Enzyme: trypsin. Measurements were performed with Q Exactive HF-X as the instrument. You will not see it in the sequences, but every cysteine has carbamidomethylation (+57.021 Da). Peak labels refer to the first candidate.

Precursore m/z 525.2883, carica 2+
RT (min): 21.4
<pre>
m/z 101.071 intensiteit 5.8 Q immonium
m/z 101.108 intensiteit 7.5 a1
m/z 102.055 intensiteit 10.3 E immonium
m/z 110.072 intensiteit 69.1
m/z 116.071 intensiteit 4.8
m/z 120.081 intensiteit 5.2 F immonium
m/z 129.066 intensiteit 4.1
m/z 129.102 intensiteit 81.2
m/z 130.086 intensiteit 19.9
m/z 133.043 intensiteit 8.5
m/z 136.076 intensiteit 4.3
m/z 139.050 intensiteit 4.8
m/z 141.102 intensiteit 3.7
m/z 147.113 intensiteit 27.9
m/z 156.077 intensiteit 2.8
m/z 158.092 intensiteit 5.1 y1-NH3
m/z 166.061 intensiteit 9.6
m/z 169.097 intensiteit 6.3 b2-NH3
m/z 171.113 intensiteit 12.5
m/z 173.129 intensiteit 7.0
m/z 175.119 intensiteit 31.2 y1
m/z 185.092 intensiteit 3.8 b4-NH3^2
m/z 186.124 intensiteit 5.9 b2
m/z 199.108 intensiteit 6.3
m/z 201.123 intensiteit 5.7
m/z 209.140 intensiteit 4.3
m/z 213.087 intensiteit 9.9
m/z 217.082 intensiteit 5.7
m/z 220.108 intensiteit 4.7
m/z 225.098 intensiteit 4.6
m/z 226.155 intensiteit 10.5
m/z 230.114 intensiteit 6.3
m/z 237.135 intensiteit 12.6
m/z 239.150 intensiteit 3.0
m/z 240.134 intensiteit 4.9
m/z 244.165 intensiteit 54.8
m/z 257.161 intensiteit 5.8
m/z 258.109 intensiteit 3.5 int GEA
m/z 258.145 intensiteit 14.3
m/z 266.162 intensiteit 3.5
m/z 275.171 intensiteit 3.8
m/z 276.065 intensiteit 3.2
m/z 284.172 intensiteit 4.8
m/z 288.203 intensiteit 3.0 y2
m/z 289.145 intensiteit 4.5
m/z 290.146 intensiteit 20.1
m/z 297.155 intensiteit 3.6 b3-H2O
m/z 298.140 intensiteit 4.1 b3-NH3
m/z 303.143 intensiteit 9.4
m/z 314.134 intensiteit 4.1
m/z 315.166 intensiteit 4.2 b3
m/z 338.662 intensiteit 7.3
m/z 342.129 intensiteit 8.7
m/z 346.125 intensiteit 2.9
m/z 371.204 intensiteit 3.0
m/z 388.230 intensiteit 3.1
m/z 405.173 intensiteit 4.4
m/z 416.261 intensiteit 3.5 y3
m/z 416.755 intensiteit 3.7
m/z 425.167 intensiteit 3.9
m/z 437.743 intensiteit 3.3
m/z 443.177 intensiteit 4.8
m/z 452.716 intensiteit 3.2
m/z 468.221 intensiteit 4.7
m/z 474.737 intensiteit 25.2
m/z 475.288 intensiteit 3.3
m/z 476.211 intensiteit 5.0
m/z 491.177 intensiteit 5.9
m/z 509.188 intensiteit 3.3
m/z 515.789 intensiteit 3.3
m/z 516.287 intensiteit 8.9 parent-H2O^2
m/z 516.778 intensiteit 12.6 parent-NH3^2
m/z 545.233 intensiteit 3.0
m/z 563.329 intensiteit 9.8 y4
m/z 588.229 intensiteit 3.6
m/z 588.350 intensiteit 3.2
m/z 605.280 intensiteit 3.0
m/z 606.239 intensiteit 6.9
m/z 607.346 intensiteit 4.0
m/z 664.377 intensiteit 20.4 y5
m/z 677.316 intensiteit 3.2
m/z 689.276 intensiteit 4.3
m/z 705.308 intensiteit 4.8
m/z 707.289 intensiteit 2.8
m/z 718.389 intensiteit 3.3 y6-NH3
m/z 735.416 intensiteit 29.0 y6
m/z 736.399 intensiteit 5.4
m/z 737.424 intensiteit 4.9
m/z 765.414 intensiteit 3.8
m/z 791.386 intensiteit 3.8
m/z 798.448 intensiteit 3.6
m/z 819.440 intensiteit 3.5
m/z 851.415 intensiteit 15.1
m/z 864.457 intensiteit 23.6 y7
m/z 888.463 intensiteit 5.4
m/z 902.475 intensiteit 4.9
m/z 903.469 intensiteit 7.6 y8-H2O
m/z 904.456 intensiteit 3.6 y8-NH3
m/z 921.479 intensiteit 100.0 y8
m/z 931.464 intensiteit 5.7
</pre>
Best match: KGEATFQLR [99%]
Mods: none
Monoisotopic mass: 1048.5665 Da
Precursor error: -4.3 ppm
Share of listed intensity explained: 33%
Backbone bonds with an ion: 8 of 8
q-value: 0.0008
Precursor neutral mass: 1048.562 Da
Order not fixed by the main ion series: none